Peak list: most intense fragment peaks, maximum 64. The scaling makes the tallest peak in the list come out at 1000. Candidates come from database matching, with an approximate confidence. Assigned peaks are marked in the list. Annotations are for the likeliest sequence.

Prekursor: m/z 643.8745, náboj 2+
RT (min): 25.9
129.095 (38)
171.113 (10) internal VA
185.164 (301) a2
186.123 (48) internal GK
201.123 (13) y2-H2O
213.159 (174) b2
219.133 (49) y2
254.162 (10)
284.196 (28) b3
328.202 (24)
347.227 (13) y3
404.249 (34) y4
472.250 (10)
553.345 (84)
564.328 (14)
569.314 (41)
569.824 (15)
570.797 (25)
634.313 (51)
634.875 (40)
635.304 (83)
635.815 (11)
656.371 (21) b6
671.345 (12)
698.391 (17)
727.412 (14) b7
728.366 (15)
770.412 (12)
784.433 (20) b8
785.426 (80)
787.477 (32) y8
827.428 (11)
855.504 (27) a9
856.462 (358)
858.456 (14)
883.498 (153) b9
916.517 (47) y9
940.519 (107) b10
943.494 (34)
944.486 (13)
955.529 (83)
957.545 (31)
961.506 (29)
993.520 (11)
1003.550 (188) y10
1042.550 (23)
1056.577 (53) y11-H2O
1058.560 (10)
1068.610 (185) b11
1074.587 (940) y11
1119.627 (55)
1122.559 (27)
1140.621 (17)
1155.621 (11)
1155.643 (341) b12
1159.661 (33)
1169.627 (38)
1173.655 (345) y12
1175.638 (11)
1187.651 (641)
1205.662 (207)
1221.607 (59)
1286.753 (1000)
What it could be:
1) IVASERAGVGKSL	99%
Modified residues: none | Formula: C55H99N17O18 | Mass error: -0.7 ppm | Bond coverage: 12 of 12 | Precursor neutral mass: 1285.734 Da

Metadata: Origin (species): Homo sapiens. Sample details: strain: C1R.B*07:02; material: B-lymphoblastoid cells; genotype: transfected with HLA-B*07:02; treatment: uninfected; extract: HLA class I peptides immunopurified with W6/32 antibody; fraction: pool 1. No enzymatic digestion preceded the measurement of these peptides. Acquired on Q Exactive.